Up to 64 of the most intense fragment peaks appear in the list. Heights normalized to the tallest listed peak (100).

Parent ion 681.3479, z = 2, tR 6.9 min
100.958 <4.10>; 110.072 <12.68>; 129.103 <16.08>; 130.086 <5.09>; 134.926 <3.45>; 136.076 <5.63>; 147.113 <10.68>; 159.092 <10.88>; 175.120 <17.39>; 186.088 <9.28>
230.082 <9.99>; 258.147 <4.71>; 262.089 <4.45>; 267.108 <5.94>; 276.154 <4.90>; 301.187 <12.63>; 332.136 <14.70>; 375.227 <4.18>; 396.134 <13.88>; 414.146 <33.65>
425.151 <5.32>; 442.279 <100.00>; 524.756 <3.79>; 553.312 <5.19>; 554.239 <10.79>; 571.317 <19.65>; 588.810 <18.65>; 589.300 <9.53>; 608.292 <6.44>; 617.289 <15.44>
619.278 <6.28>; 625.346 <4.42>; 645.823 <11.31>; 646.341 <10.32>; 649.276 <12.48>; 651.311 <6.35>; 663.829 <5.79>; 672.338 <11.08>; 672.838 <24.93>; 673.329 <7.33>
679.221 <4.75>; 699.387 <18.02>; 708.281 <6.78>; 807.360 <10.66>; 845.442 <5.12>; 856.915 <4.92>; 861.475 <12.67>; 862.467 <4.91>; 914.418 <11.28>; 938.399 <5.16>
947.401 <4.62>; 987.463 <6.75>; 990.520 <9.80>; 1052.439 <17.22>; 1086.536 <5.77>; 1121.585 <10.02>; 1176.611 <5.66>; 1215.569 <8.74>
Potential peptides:
  ANWESKRDVEK (confidence 99%)
Calculated monoisotopic mass: 1360.6735 Da
Matched intensity: 30%
Bonds covered: 8 of 10
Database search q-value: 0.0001
Organism: Acididesulfobacillus acetoxydans
Precursor neutral mass: 1360.681 Da
Residues the ladder does not order: S5-K6, R7-D8
Identified fragments:
  672.838 precursor-NH3++
  588.810 y9++
  129.103 y1-H2O
  861.475 y7
  645.823 y10++
  672.338 precursor-H2O++
  159.092 immonium W
  147.113 y1
  646.341 y5
  990.520 y8
  186.088 b2
  1215.569 b10
  987.463 b8
  608.292 b10++
  1086.536 b9
  1176.611 y9
  130.086 y1-NH3
  276.154 y2
  258.147 y2-H2O
  375.227 y3

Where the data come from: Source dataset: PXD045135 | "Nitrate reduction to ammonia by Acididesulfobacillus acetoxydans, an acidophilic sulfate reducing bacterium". organism=Acididesulfobacillus acetoxydans. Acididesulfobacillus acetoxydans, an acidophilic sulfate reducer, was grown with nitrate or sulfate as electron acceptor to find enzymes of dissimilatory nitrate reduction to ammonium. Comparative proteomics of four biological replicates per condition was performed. Sample conditions: strain: DSM 29876; material: cells; medium: anoxic basal medium with glycerol and yeast extract; time: mid-exponential phase; treatment: sulfate as electron acceptor (20 mM sulfate). Protease used: trypsin. Spectra were recorded on Orbitrap Exploris 480 using HCD fragmentation.